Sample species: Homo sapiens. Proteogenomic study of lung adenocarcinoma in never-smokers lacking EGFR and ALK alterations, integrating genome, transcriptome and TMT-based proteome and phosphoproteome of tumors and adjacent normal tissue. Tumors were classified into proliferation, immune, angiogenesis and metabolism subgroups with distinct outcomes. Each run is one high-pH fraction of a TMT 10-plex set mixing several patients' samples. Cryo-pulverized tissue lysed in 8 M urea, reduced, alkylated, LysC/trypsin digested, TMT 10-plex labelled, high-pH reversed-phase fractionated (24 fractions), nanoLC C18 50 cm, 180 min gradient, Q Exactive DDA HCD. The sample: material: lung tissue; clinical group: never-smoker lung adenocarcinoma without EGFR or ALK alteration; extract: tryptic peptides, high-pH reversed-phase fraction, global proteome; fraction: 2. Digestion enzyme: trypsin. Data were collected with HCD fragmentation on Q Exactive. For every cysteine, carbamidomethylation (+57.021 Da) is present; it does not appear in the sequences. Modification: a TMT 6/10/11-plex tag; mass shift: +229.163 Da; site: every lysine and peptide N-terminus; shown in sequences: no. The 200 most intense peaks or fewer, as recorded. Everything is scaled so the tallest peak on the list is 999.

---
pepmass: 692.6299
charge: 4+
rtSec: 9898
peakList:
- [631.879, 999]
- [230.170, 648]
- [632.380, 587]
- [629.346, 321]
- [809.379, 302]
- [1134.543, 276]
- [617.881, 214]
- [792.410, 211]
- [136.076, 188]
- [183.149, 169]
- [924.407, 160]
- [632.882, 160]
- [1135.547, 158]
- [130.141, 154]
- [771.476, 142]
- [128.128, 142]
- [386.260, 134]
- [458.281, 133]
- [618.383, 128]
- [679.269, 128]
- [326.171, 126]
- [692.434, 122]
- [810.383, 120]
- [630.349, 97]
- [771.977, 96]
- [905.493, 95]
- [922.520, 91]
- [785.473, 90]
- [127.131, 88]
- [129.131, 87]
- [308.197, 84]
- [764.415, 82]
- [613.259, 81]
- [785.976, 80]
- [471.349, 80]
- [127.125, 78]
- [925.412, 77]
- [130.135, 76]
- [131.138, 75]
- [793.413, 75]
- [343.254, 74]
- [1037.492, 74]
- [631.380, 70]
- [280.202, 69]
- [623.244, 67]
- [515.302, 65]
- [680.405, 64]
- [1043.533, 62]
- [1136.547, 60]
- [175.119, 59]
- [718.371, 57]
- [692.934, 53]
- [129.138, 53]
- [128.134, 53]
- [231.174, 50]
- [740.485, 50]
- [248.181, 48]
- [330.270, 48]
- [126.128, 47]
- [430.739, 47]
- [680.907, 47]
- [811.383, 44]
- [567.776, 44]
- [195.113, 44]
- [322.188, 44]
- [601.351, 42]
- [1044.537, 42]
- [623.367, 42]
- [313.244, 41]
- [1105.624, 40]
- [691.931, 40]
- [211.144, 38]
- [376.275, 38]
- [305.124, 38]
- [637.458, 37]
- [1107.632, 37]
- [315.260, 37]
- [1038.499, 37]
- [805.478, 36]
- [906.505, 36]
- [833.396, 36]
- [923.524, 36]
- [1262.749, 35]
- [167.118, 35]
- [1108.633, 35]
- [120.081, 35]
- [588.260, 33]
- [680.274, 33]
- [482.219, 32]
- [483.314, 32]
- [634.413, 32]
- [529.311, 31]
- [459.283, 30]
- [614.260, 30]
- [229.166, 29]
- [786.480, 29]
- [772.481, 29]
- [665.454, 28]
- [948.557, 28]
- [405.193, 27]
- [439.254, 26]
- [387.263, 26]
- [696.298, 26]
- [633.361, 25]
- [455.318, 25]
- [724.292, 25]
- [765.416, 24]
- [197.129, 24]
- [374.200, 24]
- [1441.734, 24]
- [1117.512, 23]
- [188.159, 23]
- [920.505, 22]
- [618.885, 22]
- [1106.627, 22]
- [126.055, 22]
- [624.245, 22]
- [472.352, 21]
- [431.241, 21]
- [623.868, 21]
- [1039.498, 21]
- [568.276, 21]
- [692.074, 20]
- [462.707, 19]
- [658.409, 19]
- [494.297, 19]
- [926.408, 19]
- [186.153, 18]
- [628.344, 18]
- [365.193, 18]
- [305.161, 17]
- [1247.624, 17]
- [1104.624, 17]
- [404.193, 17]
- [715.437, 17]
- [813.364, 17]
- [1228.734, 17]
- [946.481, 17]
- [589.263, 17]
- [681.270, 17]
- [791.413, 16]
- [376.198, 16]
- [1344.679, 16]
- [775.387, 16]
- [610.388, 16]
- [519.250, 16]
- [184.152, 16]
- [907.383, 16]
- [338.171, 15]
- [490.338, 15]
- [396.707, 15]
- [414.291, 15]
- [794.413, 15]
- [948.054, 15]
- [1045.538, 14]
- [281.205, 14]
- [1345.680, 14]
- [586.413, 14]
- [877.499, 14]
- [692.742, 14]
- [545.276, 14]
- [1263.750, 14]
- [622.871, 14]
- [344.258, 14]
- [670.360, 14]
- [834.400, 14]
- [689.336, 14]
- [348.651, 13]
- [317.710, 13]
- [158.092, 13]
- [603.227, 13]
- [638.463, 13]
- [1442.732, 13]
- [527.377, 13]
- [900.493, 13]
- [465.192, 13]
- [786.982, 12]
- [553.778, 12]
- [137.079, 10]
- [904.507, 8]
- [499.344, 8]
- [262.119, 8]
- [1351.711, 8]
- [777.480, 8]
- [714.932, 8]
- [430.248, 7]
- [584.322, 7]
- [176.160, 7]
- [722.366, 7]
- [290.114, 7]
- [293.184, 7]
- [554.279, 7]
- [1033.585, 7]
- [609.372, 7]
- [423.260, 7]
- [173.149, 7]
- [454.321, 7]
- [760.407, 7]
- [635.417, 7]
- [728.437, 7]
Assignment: LDGNYLKPPIPLDLM(+15.99)MCFR, 90%
Intensity explained: 66%; Protein's organism: Homo sapiens; Observed mass: 2766.490 Da
Ions assigned:
y1: 175.119
y2: 322.188
y3: 482.219
y4: 613.259
b1: 343.254
b2: 458.281
b3: 515.302
b4: 629.346
b5: 792.410
b6: 905.493
b7: 1262.749
b7(2+): 631.879
b8(2+): 680.405
b10(2+): 785.473
b13(2+): 948.054
y1-NH3: 158.092
y2-NH3: 305.161
y3-NH3: 465.192
y5-CH4SO: 696.298
y6-CH4SO: 809.379
y7-CH4SO: 924.407
y8-CH4SO: 1037.492
y9-CH4SO: 1134.543
y10-CH4SO: 1247.624
y11-CH4SO: 1344.679
y12-CH4SO: 1441.734
b5-NH3: 775.387
b7-H2O(2+): 622.871
b7-NH3(2+): 623.367
a1: 315.260
a4: 601.351
a5: 764.415
a6: 877.499
int. PPI: 308.197
int. PLD: 326.171
int. IPLD: 439.254
int. PPIPLD: 633.361
int. YLK: 634.413
int. LKPP: 665.454
F immonium: 120.081
Y immonium: 136.076
intact tag: 230.170
reporter ion: 126.128
reporter ion: 127.125
reporter ion: 127.131
reporter ion: 128.128
reporter ion: 128.134
reporter ion: 129.131
reporter ion: 129.138
reporter ion: 130.135
reporter ion: 130.141
reporter ion: 131.138
Y immonium iso1: 137.079
intact tag iso1: 231.174
b1 iso1: 344.258
b2 iso1: 459.283
y4 iso1: 614.260
b7-NH3(2+) iso1: 623.868
b4 iso1: 630.349
b7(2+) iso1: 632.380
b7(2+) iso2: 632.882
int. YLK iso1: 635.417
b8(2+) iso1: 680.907
a5 iso1: 765.416
b10(2+) iso1: 785.976
b10(2+) iso2: 786.480
b10(2+) iso3: 786.982
b5 iso1: 793.413
b5 iso2: 794.413
y6-CH4SO iso1: 810.383
y6-CH4SO iso2: 811.383
y7-CH4SO iso1: 925.412
y7-CH4SO iso2: 926.408
b13(2+) iso1: 948.557
y8-CH4SO iso1: 1038.499
y8-CH4SO iso2: 1039.498
y9-CH4SO iso1: 1135.547
y9-CH4SO iso2: 1136.547
b7 iso1: 1263.750
y11-CH4SO iso1: 1345.680
y12-CH4SO iso1: 1442.732